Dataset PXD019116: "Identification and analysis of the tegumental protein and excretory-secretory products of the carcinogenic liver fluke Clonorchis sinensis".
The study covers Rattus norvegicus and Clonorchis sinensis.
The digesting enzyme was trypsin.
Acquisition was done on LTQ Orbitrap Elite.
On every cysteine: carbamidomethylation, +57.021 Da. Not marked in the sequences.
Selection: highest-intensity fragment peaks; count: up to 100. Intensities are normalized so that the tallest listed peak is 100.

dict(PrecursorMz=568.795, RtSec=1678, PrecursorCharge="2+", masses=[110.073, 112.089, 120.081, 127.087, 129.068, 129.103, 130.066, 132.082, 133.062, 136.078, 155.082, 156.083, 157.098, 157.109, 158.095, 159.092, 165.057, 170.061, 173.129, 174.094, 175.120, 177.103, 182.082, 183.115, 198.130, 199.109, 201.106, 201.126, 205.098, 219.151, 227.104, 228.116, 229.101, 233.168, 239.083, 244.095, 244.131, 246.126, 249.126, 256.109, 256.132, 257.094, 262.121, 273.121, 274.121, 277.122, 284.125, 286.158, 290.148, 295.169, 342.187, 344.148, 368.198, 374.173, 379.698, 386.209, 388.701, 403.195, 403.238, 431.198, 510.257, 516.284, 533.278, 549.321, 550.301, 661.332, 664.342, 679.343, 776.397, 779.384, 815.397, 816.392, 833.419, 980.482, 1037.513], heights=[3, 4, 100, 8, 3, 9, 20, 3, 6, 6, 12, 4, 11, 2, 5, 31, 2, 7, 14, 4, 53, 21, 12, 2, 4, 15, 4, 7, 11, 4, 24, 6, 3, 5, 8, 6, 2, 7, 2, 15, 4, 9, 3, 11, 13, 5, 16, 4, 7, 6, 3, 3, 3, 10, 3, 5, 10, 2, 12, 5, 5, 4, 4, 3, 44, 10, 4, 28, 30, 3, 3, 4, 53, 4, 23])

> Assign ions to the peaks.
175.120 y1+ | 290.148 y2+ | 550.301 y4+ | 679.343 y5+ | 776.397 y6+ | 388.701 y6++ | 833.419 y7+ | 980.482 y8+ | 1037.513 y9+ | 157.098 b2+ | 157.109 y1-H2O+ | 158.095 y1-NH3+ | 273.121 y2-NH3+ | 386.209 y3-NH3+ | 533.278 y4-NH3+ | 661.332 y5-H2O+ | 379.698 y6-H2O++ | 816.392 y7-NH3+ | 510.257 y9-H2O++ | 286.158 b3-H2O+ | 129.103 a2+ | 127.087 internal GP-CO | 155.082 internal GP | 177.103 internal GF-CO | 199.109 internal PE-CO | 205.098 internal GF | 227.104 internal PE | 249.126 internal EF-CO | 262.121 internal GFG | 277.122 internal EF | 284.125 internal GPE | 374.173 internal PEF | 431.198 internal FGPE | 112.089 Imm-R-NH3 | 120.081 Imm-F

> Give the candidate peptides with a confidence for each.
{"VGFGPEFLDR": 0.99}

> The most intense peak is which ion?
At m/z 120.081: Imm-F, corresponding to the immonium ion of phenylalanine.

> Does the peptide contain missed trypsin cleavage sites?
None were missed.

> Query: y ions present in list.
y1, y2, y4, y5, y6, y7, y8 and y9.

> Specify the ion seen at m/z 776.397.
For m/z 776.397, the assignment is y6+: the last 6 residues (PEFLDR), charge 1+.